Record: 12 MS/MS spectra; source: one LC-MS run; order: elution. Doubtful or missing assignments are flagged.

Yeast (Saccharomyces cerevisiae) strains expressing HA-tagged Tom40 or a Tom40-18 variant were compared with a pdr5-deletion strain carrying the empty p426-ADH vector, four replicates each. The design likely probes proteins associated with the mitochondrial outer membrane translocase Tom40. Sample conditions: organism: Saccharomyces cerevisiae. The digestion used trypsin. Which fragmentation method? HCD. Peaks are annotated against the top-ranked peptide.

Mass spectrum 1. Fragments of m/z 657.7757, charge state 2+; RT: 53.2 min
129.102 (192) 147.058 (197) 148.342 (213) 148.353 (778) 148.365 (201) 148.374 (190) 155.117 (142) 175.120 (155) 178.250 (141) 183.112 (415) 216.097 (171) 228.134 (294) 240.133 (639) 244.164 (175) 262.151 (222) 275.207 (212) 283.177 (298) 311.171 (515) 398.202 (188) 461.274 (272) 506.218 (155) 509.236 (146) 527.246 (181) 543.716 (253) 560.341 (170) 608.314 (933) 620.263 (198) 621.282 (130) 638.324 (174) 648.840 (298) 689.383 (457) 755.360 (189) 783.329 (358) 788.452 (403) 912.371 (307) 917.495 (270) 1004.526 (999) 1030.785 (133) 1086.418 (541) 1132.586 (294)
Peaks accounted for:
y1 +R	175.120
y2 +S	262.151
y4 +ED	506.218
y5 +N	620.263
y6 +Y	783.329
y7 +E	912.371
y8 +C[+71.0371]	1086.418
y8(2+)	543.716
b3 +AGV	228.134
Peptide: AGVC[+71.0371]EYNEDSR as its M+1 isotope
Estimated confidence: good, 90%
Other possibilities: n/a

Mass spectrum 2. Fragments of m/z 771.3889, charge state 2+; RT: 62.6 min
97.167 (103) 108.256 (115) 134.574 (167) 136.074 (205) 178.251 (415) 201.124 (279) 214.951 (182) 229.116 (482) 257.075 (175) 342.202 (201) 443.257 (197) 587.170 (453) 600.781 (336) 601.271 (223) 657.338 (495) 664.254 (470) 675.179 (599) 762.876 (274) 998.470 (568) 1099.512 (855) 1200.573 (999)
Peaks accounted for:
y8	998.470
y9 +T	1099.512
y10 +T	1200.573
y10(2+)	600.781
y11(2+) +I	657.338
b2 +ID	229.116
b3 +I	342.202
b4 +T	443.257
a2	201.124
precursor-NH3(2+)	762.876
Y immonium	136.074
Peptide: IDITTTNSYEKEK
Estimated confidence: good, 85%
Other possibilities: n/a
PTMs: none; Theoretical neutral mass: 1540.7621 Da

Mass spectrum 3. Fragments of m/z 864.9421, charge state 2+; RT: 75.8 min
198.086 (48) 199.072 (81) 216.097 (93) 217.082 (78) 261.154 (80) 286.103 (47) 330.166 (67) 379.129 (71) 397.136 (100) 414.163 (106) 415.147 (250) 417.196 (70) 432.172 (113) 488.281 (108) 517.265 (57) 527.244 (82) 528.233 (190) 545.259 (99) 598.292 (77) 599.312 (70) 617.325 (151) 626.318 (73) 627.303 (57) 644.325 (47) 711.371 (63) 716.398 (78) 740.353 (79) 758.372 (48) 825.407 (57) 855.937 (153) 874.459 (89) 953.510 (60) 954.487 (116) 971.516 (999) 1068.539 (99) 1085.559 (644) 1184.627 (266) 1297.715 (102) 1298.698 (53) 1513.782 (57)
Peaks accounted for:
y2 +NK	261.154
y4 +NL	488.281
y5 +E	617.325
y6 +V	716.398
y8 +GT	874.459
y9 +P	971.516
y10 +N	1085.559
y11 +V	1184.627
y12 +L	1297.715
y14 +SE	1513.782
b2 +QS	216.097
b4 +SE	432.172
b5 +L	545.259
b6 +V	644.325
b7 +N	758.372
y5-H2O	599.312
y9-H2O	953.510
y9-NH3	954.487
y10-NH3	1068.539
b2-H2O	198.086
b2-NH3	199.072
b3-NH3	286.103
b4-H2O	414.163
b4-NH3	415.147
b5-H2O	527.244
b5-NH3	528.233
b6-H2O	626.318
b6-NH3	627.303
b7-H2O	740.353
a5	517.265
precursor-H2O(2+)	855.937
int SE	217.082
int SEL	330.166
int SSEL	417.196
Peptide: QSSELVNPGTVENLNK
Estimated confidence: fair, 75%
Other possibilities: n/a

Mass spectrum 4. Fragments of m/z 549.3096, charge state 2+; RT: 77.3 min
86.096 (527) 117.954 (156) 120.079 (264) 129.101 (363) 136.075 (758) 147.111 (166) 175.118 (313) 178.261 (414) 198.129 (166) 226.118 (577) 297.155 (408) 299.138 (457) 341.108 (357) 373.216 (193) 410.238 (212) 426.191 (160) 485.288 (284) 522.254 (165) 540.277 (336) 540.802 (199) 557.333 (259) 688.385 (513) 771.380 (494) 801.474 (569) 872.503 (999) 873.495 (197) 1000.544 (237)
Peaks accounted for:
y1 +R	175.118
y3 +PT	373.216
y5 +LA	557.333
y6 +M	688.385
y7 +L	801.474
y8 +A	872.503
y9 +Q	1000.544
b2 +PQ	226.118
b3 +A	297.155
b4 +L	410.238
precursor-NH3(2+)	540.802
L/I immonium	86.096
Peptide: PQALMLAPTR
Estimated confidence: firm, 99%
Other possibilities: n/a
PTMs: none; Theoretical neutral mass: 1096.6063 Da

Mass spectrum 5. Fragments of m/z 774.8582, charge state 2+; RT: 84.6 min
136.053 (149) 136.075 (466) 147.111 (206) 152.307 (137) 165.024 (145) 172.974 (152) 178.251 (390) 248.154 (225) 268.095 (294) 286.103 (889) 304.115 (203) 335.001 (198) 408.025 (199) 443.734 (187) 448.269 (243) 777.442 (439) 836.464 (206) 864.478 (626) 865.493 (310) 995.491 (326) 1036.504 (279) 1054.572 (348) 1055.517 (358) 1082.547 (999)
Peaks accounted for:
y1 +K	147.111
y4 +SLT	448.269
y7 +S(+27.99)TL	777.442
y8 +S	864.478
y9 +M	995.491
y10 +S	1082.547
b3 +DST	304.115
b3-H2O	286.103
Y immonium	136.075
Peptide: DSTYSMSS(+27.99)TLSLTK
Estimated confidence: tentative, 55%
Other possibilities: DSTYSMSST(+27.99)LSLTK [speculative, 20%]; DSTYSMSSTLS(+27.99)LTK [speculative, 5%]

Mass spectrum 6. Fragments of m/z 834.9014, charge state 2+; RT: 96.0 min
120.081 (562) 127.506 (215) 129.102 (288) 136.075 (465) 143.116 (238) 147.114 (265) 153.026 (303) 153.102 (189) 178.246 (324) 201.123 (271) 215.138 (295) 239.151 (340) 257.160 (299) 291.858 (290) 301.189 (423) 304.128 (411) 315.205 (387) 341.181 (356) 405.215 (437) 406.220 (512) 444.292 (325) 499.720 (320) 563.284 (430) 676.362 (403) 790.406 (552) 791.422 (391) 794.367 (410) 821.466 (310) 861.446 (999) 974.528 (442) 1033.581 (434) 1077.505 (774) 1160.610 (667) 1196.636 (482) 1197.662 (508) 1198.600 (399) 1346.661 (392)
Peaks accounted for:
y1 +K	147.114
y4 +C[+71.0371]IE	563.284
y5 +L	676.362
y6 +N	790.406
y7 +A	861.446
y8 +L	974.528
y10 +DA	1160.610
y12 +GE	1346.661
y1-H2O	129.102
b3-H2O	304.128
F immonium	120.081
Peptide: SSFGEDALANLC[+71.0371]IEK as its M+1 isotope
Estimated confidence: good, 90%
Other possibilities: n/a

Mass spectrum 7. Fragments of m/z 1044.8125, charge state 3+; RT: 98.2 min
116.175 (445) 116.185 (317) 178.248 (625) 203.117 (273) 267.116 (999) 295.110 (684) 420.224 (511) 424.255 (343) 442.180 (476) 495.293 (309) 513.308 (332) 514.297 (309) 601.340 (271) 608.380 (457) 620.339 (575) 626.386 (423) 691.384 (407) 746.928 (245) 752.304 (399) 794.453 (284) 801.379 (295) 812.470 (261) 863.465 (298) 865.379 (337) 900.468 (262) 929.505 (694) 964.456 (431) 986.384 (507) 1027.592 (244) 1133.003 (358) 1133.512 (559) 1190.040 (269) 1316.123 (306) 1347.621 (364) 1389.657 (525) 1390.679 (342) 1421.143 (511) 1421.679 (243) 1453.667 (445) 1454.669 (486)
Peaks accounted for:
y6	752.304
y7 +L	865.379
y8 +V	964.456
y13	1453.667
y20(2+)	1133.003
b20(2+)	1133.512
b21(2+) +L	1190.040
y7-CH4SO	801.379
y13-CH4SO	1389.657
y13 13C	1454.669
Peptide: TLYDMELSQMQSHISDTSVVLSM(+15.99)DNNR as its M+2 isotope
Estimated confidence: tentative, 60%
Other possibilities: n/a

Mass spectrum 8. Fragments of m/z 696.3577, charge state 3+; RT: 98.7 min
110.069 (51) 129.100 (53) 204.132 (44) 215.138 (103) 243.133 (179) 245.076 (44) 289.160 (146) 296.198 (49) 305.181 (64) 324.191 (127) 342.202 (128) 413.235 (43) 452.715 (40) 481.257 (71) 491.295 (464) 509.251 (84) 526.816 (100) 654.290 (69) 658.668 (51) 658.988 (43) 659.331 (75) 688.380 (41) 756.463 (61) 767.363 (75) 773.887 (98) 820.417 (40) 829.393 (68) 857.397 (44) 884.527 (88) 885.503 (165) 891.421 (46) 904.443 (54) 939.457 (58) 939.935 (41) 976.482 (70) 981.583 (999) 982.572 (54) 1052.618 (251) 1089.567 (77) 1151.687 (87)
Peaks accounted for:
y2 +NR	289.160
y5 +YSN(+0.98)	654.290
y6 +L	767.363
y7 +H	904.443
y7(2+)	452.715
y8(2+) +L	509.251
y13(2+)	773.887
b4	413.235
y14-NH3(2+)	829.393
b16-NH3(2+)	891.421
H immonium	110.069
Peptide: IPTTQGPDIFLHLYSN(+0.98)NR
Estimated confidence: fair, 80%
Other possibilities: n/a

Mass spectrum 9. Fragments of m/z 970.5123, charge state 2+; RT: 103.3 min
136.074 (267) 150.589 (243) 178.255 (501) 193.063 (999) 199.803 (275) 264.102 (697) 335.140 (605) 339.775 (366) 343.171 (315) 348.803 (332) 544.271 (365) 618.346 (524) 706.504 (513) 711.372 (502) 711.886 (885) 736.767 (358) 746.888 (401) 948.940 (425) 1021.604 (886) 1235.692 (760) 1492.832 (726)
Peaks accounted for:
y1 +C[+71.0371]	193.063
y2 +A	264.102
y3 +A	335.140
b6	706.504
b9 +AED	1021.604
b11 +VD	1235.692
b11(2+)	618.346
b13(2+) +GE	711.372
Peptide: RPLLIIAEDVDGEALAAC[+71.0371]
Estimated confidence: good, 90%
Other possibilities: n/a

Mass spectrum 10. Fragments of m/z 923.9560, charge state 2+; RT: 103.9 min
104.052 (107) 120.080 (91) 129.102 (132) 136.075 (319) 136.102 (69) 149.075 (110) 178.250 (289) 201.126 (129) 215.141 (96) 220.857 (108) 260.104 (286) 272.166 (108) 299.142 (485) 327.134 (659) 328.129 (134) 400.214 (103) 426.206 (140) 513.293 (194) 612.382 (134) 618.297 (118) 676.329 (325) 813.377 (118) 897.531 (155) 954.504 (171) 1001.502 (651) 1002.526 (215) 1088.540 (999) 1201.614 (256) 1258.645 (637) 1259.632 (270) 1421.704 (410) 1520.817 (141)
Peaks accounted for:
y5	676.329
y8 +PLD	1001.502
y9 +S	1088.540
y10 +I	1201.614
y11 +G	1258.645
y12 +Y	1421.704
b2 +YY	327.134
b3 +V	426.206
a2	299.142
F immonium	120.080
Y immonium	136.075
Peptide: YYVYGISPLDFEQPR
Estimated confidence: firm, 99%
Other possibilities: n/a
PTMs: none; Theoretical neutral mass: 1845.8938 Da

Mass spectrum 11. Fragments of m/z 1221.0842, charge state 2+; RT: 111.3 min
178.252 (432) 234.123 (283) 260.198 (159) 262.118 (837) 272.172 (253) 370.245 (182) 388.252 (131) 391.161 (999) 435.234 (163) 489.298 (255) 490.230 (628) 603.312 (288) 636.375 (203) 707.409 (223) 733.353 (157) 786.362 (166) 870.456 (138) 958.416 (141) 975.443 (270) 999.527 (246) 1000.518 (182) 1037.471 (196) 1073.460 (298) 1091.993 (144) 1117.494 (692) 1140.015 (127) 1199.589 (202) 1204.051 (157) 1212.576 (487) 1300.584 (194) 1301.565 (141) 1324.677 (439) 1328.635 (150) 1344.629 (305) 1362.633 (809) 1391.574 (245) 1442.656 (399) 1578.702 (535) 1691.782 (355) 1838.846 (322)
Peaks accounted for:
y2 +LK	260.198
y3 +Q	388.252
y4 +T	489.298
y5 +F	636.375
y6 +A	707.409
y7 +Y	870.456
y8 +E	999.527
y11 +PID	1324.677
y13 +TD(+37.95)	1578.702
y14 +L	1691.782
y15 +F	1838.846
b2 +NF	262.118
b3 +E	391.161
b4 +V	490.230
b5 +L	603.312
b9	1117.494
b12 +PID	1442.656
y3-H2O	370.245
b6-NH3	733.353
a2	234.123
precursor-NH3(2+)	1212.576
Peptide: NFEVLFLTDPIDEYAFTQLK with a calcium ion in place of two protons (+37.947 Da) (unlocalised)
Estimated confidence: good, 90%
Other possibilities: n/a

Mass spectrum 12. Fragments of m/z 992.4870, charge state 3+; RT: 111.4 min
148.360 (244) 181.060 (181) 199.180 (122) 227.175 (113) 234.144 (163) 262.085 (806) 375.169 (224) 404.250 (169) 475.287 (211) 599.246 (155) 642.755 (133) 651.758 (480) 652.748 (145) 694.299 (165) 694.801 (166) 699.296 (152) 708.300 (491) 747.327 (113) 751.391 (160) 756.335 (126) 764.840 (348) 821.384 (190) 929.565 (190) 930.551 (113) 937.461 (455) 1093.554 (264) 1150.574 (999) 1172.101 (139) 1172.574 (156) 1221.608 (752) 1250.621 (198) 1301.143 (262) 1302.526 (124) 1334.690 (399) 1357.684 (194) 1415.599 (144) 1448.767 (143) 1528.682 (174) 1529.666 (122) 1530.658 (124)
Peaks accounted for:
y2 +SK	234.144
y4 +GI	404.250
y5 +A	475.287
y7 +FE	751.391
y9 +GE	937.461
y11 +GV	1093.554
y12 +G	1150.574
y13 +A	1221.608
y14 +I	1334.690
y25(2+)	1250.621
y26(2+) +T	1301.143
y27(2+) +I	1357.684
b2 +NM[+15.9949]	262.085
b3 +I	375.169
b13	1415.599
b14 +L	1528.682
int IL-CO	199.180
int IL	227.175
Peptide: NM(+15.99)ITGTSQADC(+71.04)AILIIAGGVGEFEAGISK with a sodium ion in place of a proton (+21.982 Da) (unlocalised)
Estimated confidence: tentative, 40%
Other possibilities: n/a